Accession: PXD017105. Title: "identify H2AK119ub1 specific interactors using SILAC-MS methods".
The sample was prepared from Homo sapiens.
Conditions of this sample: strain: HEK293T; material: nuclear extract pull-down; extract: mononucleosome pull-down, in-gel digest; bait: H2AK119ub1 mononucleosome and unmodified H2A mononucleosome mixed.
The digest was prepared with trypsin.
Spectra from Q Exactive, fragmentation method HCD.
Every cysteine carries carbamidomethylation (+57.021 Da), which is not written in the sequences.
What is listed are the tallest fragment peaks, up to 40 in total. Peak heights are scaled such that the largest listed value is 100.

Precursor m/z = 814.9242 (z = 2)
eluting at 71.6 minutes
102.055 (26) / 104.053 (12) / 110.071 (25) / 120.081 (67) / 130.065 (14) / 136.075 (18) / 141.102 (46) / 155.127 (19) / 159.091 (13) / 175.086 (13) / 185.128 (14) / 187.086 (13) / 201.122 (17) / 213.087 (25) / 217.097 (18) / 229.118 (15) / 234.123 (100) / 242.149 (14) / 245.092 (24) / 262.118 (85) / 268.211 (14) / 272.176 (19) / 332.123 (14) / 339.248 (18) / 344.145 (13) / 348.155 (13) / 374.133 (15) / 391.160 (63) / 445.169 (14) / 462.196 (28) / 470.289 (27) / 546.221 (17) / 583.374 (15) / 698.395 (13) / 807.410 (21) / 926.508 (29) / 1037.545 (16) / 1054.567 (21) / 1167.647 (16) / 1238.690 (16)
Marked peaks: {"y1": 155.127, "y2": 268.211, "y3": 339.248, "y4": 470.289, "y5": 583.374, "y6": 698.395, "y8": 926.508, "y9": 1054.567, "y10": 1167.647, "y11": 1238.690, "b2": 262.118, "b3": 391.160, "b4": 462.196, "y9-NH3": 1037.545, "b2-NH3": 245.092, "b3-NH3": 374.133, "b4-NH3": 445.169, "a2": 234.123, "int(AL)": 185.128, "int(ID-CO)": 201.122, "int(ID)": 229.118, "int(LQ)": 242.149, "int(IDD)": 344.145, "int(FEA)": 348.155, "immonium E": 102.055, "immonium M": 104.053, "immonium F": 120.081}
Leading candidate: NFEALQIDDIMAIK(+8.01) (confidence 99%)
Chemical formula: C66[13C]6H117N15[15N]2O23S; Calculated mass: 1627.8371 Da; Bond coverage: 11 of 13; Protein's organism: Homo sapiens